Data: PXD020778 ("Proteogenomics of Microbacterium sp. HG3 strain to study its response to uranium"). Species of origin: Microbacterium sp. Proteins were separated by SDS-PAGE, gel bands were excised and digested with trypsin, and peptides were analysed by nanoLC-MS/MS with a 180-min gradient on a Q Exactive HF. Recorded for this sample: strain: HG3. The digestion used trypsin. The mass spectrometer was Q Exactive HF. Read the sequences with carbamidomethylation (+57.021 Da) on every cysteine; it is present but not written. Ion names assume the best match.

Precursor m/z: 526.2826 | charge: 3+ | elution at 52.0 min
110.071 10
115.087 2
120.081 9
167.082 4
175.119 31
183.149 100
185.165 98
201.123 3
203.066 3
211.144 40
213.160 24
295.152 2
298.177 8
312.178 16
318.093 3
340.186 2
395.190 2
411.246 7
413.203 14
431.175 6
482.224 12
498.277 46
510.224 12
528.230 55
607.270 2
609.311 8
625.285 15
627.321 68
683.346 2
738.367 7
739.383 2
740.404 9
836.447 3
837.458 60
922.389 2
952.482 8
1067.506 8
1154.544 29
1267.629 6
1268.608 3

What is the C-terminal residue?
Arginine, i.e. R.

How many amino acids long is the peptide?
It contains 14 residues.

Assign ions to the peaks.
- 175.119: y1 +R
- 312.178: y2 +H
- 411.246: y3 +V
- 498.277: y4 +S
- 627.321: y5 +E
- 740.404: y6 +I
- 837.458: y7 +P
- 952.482: y8 +D
- 1067.506: y9 +D
- 1154.544: y10 +S
- 1267.629: y11 +L
- 739.383: y13++ +IP
- 213.160: b2 +VI
- 295.152: y2-NH3
- 609.311: y5-H2O
- 185.165: a2
- 183.149: internal IP-CO
- 201.123: internal LS
- 203.066: internal SD
- 211.144: internal IP
- 298.177: internal PLS
- 318.093: internal SDD
- 340.186: internal PIE
- 413.203: internal PLSD
- 431.175: internal LSDD
- 528.230: internal PLSDD
- 625.285: internal PLSDDP
- 110.071: immonium H

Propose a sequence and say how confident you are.
VIPLSDDPIESVHR [confident, 99%]

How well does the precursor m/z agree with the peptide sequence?
Computed m/z 526.2825, giving +0.2 ppm error.